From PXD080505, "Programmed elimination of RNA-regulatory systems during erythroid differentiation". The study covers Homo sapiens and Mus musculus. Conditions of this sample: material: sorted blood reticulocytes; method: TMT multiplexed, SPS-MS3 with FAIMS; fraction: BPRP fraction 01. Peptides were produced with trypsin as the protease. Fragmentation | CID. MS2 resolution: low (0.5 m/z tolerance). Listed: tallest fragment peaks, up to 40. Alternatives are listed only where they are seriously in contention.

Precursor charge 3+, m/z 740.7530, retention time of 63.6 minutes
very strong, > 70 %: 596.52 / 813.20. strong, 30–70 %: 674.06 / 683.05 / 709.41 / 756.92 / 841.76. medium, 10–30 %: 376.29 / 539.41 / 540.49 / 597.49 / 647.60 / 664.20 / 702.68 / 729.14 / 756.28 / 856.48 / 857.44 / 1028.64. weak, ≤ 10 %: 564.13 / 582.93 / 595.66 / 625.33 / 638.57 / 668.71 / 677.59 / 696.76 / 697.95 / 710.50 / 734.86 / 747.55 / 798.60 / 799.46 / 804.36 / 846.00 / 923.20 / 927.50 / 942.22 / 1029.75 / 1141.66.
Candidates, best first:
1. DDASK(tmt)PVHLTAFLGYK(tmt) (99%)
Mods: a TMT 6/10/11-plex tag on K5 and a TMT 6/10/11-plex tag on K16 | Precursor error: +0.7 ppm | Share of listed intensity explained: 83% | Bonds covered: 10 of 15 | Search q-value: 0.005 | Protein: Large ribosomal subunit protein uL3 (Rpl3, P27659) | Measured neutral mass: 2219.237 Da | Residues the ladder does not order: A3-H8
Peaks accounted for:
376.29  y1
539.41  y2
540.49  b8++
596.52  y3
597.49  y3 isotope
638.57  b10-H2O++
647.60  b10++
664.20  y14+++
674.06  b11-H2O++
683.05  b11++
702.68  y15+++
709.41  y4
710.50  y4 isotope
734.86  precursor-H2O+++
747.55  b12-H2O++
756.28  b12++
813.20  b13++
841.76  b14++
856.48  y5
857.44  y5 isotope
923.20  b15++
927.50  y6
1028.64  y7
1029.75  y7 isotope
1141.66  y8